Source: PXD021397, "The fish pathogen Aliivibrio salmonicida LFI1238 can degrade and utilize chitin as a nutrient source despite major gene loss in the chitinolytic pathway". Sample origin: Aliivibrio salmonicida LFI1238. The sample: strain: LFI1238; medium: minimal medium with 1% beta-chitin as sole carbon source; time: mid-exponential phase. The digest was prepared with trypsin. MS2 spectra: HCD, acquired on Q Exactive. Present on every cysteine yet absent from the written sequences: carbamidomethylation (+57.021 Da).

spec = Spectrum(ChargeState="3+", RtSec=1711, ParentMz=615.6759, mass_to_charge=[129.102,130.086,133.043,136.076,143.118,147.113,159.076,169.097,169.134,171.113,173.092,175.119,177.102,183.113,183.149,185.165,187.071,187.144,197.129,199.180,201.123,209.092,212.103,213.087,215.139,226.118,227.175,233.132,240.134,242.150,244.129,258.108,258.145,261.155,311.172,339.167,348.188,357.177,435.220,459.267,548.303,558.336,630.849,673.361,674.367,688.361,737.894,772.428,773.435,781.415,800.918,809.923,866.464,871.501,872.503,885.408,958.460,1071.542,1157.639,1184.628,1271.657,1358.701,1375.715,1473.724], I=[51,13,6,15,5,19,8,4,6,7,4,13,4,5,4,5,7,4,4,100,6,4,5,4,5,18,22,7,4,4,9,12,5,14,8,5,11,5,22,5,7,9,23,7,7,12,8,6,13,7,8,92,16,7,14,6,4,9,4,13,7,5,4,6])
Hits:
#1 IIGSVDAGDRVTLLSSNK | secure, 99%
Formula: C78H137N23O28
Calculated mass: 1844.0003 Da
Source protein: Membrane protein (VSAL_I2683, B6EM04)
Organism: Aliivibrio salmonicida
Observed mass: 1844.006 Da
Stretches of unproven order: A7-T12
Interpreted peaks: 129.102: y1-H2O | 130.086: y1-NH3 | 143.118: internal IG-CO | 147.113: y1 | 159.076: internal DA-CO | 171.113: internal IG | 183.113: internal VT-H2O | 187.071: internal DA | 187.144: internal TL-CO | 197.129: internal TL-H2O | 199.180: a2 | 201.123: internal VT | 215.139: internal TL | 227.175: b2 | 240.134: internal IGS-H2O | 244.129: y2-NH3 | 258.145: internal IGS | 261.155: y2 | 348.188: y3 | 435.220: y4 | 548.303: y5 | 630.849: y12 2+ | 688.361: y13 2+ | 737.894: y14 2+ | 781.415: y15 2+ | 800.918: y16-H2O 2+ | 809.923: y16 2+ | 866.464: y17 2+ | 1184.628: b12 | 1358.701: y13-NH3 | 1375.715: y13